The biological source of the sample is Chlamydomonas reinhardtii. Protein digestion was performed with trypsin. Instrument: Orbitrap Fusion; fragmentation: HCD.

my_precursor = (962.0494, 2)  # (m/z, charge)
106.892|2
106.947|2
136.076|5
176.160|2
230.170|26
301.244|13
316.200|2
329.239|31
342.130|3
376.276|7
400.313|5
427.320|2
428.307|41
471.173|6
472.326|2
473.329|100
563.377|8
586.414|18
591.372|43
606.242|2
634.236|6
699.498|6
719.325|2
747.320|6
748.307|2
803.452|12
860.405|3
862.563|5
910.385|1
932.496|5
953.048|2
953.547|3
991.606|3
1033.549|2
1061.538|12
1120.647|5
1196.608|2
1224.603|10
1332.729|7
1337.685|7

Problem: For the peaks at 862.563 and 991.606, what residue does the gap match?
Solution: The separation is 129.043, consistent with glutamate (E) at residue mass 129.043.

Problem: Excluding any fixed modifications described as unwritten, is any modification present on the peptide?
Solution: The answer is yes: a TMT 6/10/11-plex tag on the N-terminus and a TMT 6/10/11-plex tag on K12.

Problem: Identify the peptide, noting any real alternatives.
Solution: [+229.1629]-VVYPDEEYLLPK[+229.1629], 0.99

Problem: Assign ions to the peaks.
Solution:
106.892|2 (unknown)
106.947|2 (unknown)
136.076|5 (Imm-Y)
176.160|2 (unknown)
230.170|26 (cleaved tag)
301.244|13 (a1)
316.200|2 (unknown)
329.239|31 (b1)
342.130|3 (internal PDE)
376.276|7 (y1)
400.313|5 (a2)
427.320|2 (unknown)
428.307|41 (b2)
471.173|6 (internal PDEE)
472.326|2 (unknown)
473.329|100 (y2)
563.377|8 (a3)
586.414|18 (y3)
591.372|43 (b3)
606.242|2 (unknown)
634.236|6 (internal PDEEY)
699.498|6 (y4)
719.325|2 (unknown)
747.320|6 (internal PDEEYL)
748.307|2 (unknown)
803.452|12 (b5)
860.405|3 (unknown)
862.563|5 (y5)
910.385|1 (unknown)
932.496|5 (b6)
953.048|2 (precursor-H2O 2+)
953.547|3 (precursor-H2O 2+ isotope)
991.606|3 (y6)
1033.549|2 (a7)
1061.538|12 (b7)
1120.647|5 (y7)
1196.608|2 (a8)
1224.603|10 (b8)
1332.729|7 (y9)
1337.685|7 (b9)

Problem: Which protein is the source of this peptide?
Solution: Apple domain-containing protein (CHLRE_09g397660v5, A0A2K3DER4), residues 275 to 286.

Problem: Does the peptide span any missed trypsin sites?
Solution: Missed sites: 0.

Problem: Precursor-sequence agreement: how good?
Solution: theoretical_mz=962.0476; error=+1.9 ppm.

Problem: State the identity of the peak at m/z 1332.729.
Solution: The peak at m/z 1332.729 comes from y9, that is, the last 9 residues (PDEEYLLPK), charge 1+.